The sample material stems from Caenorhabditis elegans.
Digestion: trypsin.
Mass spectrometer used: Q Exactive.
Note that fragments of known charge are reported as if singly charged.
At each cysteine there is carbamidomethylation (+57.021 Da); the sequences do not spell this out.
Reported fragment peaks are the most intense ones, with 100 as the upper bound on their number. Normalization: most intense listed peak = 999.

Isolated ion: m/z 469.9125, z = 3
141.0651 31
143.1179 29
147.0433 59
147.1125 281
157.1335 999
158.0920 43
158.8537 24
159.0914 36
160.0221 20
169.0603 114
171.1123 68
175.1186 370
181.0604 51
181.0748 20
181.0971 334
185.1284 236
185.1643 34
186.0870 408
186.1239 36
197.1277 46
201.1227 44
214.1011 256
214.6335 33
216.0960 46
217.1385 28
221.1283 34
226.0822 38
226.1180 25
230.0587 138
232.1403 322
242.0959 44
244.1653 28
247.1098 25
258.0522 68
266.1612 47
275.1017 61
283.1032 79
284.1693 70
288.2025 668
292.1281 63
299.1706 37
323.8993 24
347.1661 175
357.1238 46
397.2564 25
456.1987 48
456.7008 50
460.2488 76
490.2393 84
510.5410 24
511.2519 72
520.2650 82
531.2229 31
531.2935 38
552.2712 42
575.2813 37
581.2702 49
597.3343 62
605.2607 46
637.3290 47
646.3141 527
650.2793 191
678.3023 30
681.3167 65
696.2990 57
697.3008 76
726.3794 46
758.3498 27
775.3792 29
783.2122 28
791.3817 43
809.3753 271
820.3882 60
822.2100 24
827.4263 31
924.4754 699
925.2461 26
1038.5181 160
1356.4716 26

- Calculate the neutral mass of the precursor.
  1406.716 Da [(m/z − 1.00728) × 3].

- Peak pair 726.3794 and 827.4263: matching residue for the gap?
  The spacing of 101.0469 matches threonine (T), whose residue mass is 101.0477.

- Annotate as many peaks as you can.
  147.1125  y1 +K
284.1693  y2 +H
397.2564  y3 +I
597.3343  y5 +AE
299.1706  y5^2+
726.3794  y6 +E
827.4263  y7 +T
924.4754  y8 +P
1038.5181  y9 +N
185.1284  b2 +AL
266.1612  y2-H2O
511.2519  y9-NH3^2+
575.2813  y10-NH3^2+
157.1335  a2

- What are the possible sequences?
  #1 ALGQNPTEAEIHK 99%

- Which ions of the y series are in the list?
  y1, y2, y3, y5, y6, y7, y8 and y9.

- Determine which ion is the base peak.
  That's a2 at m/z 157.1335, in other words the first 2 residues (AL), charge 1+, minus CO.